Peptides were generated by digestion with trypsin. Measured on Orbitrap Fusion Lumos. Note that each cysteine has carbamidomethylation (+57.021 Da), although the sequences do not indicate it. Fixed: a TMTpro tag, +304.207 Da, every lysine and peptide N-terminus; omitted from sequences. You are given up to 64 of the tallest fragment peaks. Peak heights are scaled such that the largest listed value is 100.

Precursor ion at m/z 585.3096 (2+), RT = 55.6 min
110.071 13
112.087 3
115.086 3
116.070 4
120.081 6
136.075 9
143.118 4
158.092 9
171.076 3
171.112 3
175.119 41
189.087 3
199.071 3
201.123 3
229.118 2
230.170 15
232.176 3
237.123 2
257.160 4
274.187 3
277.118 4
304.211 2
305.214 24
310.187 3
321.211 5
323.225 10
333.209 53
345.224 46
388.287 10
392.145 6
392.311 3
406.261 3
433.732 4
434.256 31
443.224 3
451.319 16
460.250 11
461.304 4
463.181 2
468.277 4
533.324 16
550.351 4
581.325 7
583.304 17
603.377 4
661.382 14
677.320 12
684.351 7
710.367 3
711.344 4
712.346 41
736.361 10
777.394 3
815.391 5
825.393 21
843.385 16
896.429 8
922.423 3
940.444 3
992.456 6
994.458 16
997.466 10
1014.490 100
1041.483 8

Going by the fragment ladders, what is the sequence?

With m/z 585.3096 and charge 2+, the precursor has a neutral mass of 1168.605 Da.

y series, C-terminal end first, starting from the mass of water plus a proton (19.018):
y1 175.119: +156.101 = R
y2 274.187: +99.068 = V
y3 345.224: +71.037 = A
y4 460.250: +115.026 = D
y6 736.361: +276.111 = a gap consistent with E + F
From the last y ion up to MH+: 433.25 = E with the terminal +304.21

b ions read from the N-terminal end; the starting point is a proton (1.007):
b1 434.256: +433.249 = E with the terminal +304.21
b2 581.325: +147.069 = F
b3 710.367: +129.042 = E
b4 825.393: +115.026 = D
b5 896.429: +71.036 = A
Delta mass, final b ion to full peptide (MH+ minus water): 255.17 = a gap consistent with R + V

Peptide matched to the spectrum: EFEDAVR, computed mass 1168.605 Da.

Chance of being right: 99%
Matched peaks:
345.224,y3
175.119,y1
434.256,b1
305.214,whole tag
825.393,b4
460.250,y4
736.361,y6
158.092,y1-NH3
896.429,b5
581.325,b2
120.081,imm. F
392.145,internal FED
257.160,y2-NH3
710.367,b3
406.261,a1
274.187,y2
443.224,y4-NH3
112.087,imm. R-NH3
463.181,internal FEDA